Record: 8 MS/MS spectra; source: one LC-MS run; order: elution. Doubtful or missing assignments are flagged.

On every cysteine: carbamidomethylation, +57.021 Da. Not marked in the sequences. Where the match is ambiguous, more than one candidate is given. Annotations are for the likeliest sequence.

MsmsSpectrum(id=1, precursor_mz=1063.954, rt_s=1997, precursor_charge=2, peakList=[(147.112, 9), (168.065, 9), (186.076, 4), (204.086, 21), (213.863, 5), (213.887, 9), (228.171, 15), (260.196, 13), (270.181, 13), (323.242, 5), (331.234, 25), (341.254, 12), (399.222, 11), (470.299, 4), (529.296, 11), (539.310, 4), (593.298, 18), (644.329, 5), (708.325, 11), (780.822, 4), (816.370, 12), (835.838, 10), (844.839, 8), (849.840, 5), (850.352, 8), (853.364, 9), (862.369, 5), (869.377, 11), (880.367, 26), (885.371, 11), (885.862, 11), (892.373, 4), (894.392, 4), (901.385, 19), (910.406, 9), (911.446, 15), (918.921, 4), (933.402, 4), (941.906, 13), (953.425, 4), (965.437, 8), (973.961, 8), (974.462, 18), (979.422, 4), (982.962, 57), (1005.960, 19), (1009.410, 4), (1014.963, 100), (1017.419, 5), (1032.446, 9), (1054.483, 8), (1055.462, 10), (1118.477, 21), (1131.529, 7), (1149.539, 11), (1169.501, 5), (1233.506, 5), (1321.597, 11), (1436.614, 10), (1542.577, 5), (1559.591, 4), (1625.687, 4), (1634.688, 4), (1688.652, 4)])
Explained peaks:
147.112,y1
260.196,y2
331.234,y3
593.298,y5
708.325,y6
880.367,y8
1017.419,y9
1118.477,y10
1233.506,y11
228.171,b2
341.254,b3
470.299,b4
894.392,b7
1009.410,b8
529.296,y5-CH4SO
816.370,y8-CH4SO
862.369,y8-H2O
953.425,y9-CH4SO
1054.483,y10-CH4SO
1169.501,y11-CH4SO
1688.652,y15-H3PO4
844.839,y15-H3PO4 2+
901.385,y16-H3PO4 2+
965.437,y17-H3PO4 2+
323.242,b3-H2O
539.310,b5-H3PO4
911.446,b8-H3PO4
1149.539,b10-H3PO4
1321.597,b12-H3PO4
1436.614,b13-H3PO4
849.840,b15-H3PO4 2+
885.371,b16-H3PO4 2+
941.906,b17-H3PO4 2+
1014.963,p-H3PO4 2+
Leading candidate: VKLES[Phospho]QEDTHGDDM[Oxidation]DALK
Confidence: 98%
Other possibilities: nothing close
Elemental formula: C83H136N23O38PS | Matched intensity: 60%

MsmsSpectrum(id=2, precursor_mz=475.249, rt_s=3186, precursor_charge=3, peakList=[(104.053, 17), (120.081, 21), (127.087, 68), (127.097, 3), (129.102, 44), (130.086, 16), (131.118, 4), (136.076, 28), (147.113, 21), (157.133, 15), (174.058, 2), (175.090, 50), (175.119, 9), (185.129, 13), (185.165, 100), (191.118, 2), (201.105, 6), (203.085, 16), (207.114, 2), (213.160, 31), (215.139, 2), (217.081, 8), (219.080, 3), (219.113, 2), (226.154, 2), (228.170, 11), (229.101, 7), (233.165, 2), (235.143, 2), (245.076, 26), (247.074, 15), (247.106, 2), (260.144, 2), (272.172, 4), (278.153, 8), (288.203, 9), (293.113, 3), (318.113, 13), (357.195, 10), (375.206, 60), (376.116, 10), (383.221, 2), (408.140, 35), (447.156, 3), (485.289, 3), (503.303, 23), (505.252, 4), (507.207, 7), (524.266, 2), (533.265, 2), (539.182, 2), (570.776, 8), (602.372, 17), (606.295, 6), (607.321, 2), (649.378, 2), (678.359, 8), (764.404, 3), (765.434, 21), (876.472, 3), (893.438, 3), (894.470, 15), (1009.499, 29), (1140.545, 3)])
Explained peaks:
147.113,y1
602.372,y5
765.434,y6
383.221,y6 2+
894.470,y7
1009.499,y8
505.252,y8 2+
1140.545,y9
570.776,y9 2+
606.295,y10 2+
213.160,b2
129.102,y1-H2O
130.086,y1-NH3
228.170,y2-H2O
876.472,y7-H2O
185.165,a2
318.113,internal-AMD
357.195,internal-MKP
376.116,internal-MDE
408.140,internal-DEY
447.156,internal-AMDE
539.182,internal-MDEY
104.053,imm M
136.076,imm Y
Leading candidate: VLAMDEYMKPVK
Confidence: 75%
Other possibilities: nothing close

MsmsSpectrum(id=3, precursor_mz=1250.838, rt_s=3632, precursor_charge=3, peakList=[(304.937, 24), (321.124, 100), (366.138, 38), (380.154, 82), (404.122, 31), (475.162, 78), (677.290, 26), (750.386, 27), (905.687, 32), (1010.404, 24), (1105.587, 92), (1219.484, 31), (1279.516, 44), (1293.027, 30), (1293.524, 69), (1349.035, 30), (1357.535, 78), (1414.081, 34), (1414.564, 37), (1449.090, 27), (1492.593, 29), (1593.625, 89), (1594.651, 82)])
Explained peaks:
321.124,y3
677.290,y7
750.386,b7
1593.625,b13
1219.484,b22 2+
1293.027,b23 2+
1357.535,b24 2+
1414.081,b25 2+
1349.035,b24-NH3 2+
1449.090,b26-NH3 2+
404.122,internal-GGEC
1293.524,b23 2+ isotope
Leading candidate: KGNAEHLCTCFCDGTHSCTGSGFEISCLGGECAA
Confidence: 60%
Other possibilities: nothing close

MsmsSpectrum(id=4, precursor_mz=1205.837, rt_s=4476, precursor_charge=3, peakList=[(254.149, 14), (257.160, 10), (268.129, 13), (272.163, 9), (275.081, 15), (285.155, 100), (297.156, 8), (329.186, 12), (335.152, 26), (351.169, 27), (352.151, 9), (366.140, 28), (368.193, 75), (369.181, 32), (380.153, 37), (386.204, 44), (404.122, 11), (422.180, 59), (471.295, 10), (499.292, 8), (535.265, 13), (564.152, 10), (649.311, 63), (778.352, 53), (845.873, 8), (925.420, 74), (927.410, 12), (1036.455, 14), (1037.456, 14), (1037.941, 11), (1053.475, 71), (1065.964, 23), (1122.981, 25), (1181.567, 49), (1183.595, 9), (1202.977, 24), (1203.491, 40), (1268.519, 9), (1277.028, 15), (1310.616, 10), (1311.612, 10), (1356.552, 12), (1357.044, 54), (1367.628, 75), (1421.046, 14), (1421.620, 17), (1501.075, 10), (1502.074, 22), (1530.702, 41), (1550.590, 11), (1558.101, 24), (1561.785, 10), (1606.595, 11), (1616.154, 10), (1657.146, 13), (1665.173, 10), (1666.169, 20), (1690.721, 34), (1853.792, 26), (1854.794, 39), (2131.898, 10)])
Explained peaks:
335.152,y2
422.180,y3
535.265,y4
649.311,y5
778.352,y6
925.420,y7
1053.475,y8
1181.567,y9
1310.616,y10
1367.628,y11
1530.702,y12
1690.721,y13
845.873,y13 2+
1853.792,y14
927.410,y14 2+
1037.456,y16 2+
1065.964,y17 2+
1122.981,y18 2+
1202.977,y19 2+
1356.552,y21 2+
1421.046,y22 2+
1501.075,y23 2+
1558.101,y24 2+
1665.173,y26 2+
285.155,b3
386.204,b4
499.292,b5
1036.455,y8-NH3
268.129,b3-NH3
368.193,b4-H2O
369.181,b4-NH3
257.160,a3
471.295,a5
254.149,internal-GIT-H2O
272.163,internal-GIT
275.081,internal-NC
404.122,internal-NCE
564.152,internal-NCEC
1311.612,y10 isotope
1357.044,y21 2+ isotope
1854.794,y14 isotope
Leading candidate: NGITLNCECFCNGGYYCYGEKQFENLSCR picked at isotope +2
Confidence: 99%
Other possibilities: nothing close
Elemental formula: C151H221N43O51S5 | Matched intensity: 79%

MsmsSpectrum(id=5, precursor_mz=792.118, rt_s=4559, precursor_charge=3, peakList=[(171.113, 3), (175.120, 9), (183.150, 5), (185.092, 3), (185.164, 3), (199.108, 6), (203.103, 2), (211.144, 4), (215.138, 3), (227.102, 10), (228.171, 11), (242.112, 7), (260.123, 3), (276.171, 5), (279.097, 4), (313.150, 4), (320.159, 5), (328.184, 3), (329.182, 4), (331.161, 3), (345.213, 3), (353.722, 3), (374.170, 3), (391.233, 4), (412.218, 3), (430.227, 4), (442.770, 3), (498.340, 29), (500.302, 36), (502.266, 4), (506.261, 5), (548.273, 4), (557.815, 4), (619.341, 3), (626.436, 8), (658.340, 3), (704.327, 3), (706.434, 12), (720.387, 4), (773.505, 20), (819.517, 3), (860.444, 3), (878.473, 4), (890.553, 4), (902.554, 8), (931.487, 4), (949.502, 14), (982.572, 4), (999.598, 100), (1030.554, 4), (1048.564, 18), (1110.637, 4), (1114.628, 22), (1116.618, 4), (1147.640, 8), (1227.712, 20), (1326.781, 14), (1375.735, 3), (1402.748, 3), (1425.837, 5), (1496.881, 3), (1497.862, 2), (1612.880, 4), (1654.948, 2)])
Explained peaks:
175.120,y1
498.340,y4
626.436,y5
773.505,y6
1425.837,y12
1496.881,y13
1654.948,y15
619.341,b5
720.387,b6
878.473,b8
949.502,b9
502.266,b4-H2O
860.444,b8-H2O
931.487,b9-H2O
242.112,internal-TGT-H2O
260.123,internal-TGT
328.184,internal-VID
331.161,internal-TGTA
506.261,internal-KYDV
Leading candidate: LKYDVTGTALVIDPDFKPILR
Confidence: 25%
Other possibilities: LKYDVTGTAVLIDPDFKPILR (15%)
The order of two neighbouring residues is in doubt.

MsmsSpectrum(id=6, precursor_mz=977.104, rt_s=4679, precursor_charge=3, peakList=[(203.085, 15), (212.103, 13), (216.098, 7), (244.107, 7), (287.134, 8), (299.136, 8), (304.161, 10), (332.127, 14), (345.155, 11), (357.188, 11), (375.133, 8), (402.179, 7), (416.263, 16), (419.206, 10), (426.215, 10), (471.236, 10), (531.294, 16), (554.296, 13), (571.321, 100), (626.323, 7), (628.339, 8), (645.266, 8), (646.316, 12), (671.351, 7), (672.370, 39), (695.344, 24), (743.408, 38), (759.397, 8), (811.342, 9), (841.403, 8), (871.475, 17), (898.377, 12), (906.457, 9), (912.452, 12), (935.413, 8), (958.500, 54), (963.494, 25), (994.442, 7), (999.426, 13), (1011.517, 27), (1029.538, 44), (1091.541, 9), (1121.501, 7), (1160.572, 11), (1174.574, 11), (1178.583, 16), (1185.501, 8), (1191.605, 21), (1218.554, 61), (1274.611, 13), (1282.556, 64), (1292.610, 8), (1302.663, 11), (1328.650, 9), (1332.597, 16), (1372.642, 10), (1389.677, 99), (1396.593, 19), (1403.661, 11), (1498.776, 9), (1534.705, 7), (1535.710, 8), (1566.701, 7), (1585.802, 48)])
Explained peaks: -
Leading candidate: not identified

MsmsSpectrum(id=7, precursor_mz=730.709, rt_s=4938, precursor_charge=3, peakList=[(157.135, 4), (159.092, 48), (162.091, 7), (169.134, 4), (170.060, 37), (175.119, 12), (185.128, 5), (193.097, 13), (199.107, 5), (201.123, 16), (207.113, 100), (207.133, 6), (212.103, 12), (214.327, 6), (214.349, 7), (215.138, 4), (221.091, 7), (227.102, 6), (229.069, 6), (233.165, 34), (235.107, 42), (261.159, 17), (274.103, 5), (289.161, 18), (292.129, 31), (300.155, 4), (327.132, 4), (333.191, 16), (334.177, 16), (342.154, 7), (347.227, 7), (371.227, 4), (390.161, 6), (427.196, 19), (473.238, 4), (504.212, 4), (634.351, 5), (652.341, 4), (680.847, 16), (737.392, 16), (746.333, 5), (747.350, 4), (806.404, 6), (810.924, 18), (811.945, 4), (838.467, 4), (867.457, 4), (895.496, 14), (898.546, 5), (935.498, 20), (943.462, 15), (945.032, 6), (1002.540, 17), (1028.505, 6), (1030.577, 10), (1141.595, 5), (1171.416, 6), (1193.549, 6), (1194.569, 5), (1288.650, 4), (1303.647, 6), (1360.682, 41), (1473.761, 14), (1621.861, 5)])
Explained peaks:
333.191,y2
1030.577,y8
1303.647,y11
652.341,y11 2+
1360.682,y12
680.847,y12 2+
1473.761,y13
737.392,y13 2+
810.924,y14 2+
867.457,y15 2+
235.107,b2
292.129,b3
207.113,a2
193.097,internal-GY-CO
221.091,internal-GY
233.165,internal-IF-CO
261.159,internal-IF
274.103,internal-GTD
300.155,internal-EGL
334.177,internal-GYI
159.092,imm W
Leading candidate: SFGYIFLGGTDLEREGLWK picked at isotope +2
Confidence: 99%
Other possibilities: nothing close
Elemental formula: C103H150N24O29 | Matched intensity: 57%

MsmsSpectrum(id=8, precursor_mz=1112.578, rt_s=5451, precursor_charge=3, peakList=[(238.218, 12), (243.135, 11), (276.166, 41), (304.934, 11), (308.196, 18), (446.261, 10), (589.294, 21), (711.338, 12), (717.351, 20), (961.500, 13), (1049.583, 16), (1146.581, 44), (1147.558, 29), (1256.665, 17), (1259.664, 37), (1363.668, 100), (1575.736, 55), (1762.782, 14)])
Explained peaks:
276.166,y2
589.294,y5
717.351,y7
1363.668,y13
1575.736,y15
1146.581,b11
1259.664,b12
Leading candidate: KNAVGDLDVYAILLSWPDPGTFMLGAPTDTR picked at isotope +2
Confidence: 60%
Other possibilities: nothing close

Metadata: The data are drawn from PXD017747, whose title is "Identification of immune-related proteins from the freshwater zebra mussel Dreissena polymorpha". The sample comes from Dreissena polymorpha. Digestion protease: trypsin. MS/MS acquired on Q Exactive HF.